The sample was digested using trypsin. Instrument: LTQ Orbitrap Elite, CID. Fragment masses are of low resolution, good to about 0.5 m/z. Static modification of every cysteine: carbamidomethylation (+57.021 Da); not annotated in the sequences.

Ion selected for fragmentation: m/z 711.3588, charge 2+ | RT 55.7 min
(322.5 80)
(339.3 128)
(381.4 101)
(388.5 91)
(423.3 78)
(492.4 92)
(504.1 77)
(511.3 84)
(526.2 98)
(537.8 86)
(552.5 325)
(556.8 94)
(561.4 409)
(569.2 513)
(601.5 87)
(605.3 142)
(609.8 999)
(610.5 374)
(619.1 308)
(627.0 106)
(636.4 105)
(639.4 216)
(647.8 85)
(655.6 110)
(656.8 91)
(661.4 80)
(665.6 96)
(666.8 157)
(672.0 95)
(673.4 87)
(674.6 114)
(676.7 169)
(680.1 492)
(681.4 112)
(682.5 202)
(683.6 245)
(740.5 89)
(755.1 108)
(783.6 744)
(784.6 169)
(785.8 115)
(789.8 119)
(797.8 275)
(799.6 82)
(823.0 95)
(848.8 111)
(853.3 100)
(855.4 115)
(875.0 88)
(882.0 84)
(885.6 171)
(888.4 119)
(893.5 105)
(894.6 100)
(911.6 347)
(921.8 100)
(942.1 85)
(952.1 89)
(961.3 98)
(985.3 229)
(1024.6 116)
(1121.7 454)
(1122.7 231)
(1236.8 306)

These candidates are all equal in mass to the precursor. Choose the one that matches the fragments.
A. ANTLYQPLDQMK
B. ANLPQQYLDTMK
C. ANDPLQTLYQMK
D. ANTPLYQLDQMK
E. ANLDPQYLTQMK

Best fit: C

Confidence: 0.99
Assigned peaks: 569.2 -> y4; 682.5 -> y5; 783.6 -> y6; 911.6 -> y7; 1024.6 -> y8; 1121.7 -> y9; 561.4 -> y9 2+; 1236.8 -> y10; 619.1 -> y10 2+; 511.3 -> b5; 639.4 -> b6; 740.5 -> b7; 893.5 -> y7-H2O; 504.1 -> y8-H2O 2+; 784.6 -> y6 13C; 1122.7 -> y9 13C